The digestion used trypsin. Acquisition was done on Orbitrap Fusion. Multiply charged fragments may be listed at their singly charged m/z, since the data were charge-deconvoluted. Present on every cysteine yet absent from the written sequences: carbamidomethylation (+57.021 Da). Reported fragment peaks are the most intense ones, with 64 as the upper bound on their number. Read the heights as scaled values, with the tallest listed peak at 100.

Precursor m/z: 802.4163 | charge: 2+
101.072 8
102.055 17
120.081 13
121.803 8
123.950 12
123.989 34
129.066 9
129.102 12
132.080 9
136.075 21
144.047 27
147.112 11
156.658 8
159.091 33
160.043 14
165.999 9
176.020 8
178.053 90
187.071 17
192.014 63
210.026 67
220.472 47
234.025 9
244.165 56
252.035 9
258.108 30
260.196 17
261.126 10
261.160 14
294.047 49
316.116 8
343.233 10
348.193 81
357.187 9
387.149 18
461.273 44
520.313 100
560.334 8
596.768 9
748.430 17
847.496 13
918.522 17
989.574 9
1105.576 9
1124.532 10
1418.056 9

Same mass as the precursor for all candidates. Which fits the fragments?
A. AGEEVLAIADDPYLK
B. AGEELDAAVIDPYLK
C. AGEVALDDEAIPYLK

B, namely AGEELDAAVIDPYLK.

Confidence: 0.99
Annotation: 147.112 [y1], 260.196 [y2], 520.313 [y4], 748.430 [y6], 847.496 [y7], 918.522 [y8], 989.574 [y9], 129.066 [b2], 258.108 [b3], 387.149 [b4], 129.102 [y1-H2O], 101.072 [a2], 316.116 [int GEE], 102.055 [imm. E], 136.075 [imm. Y]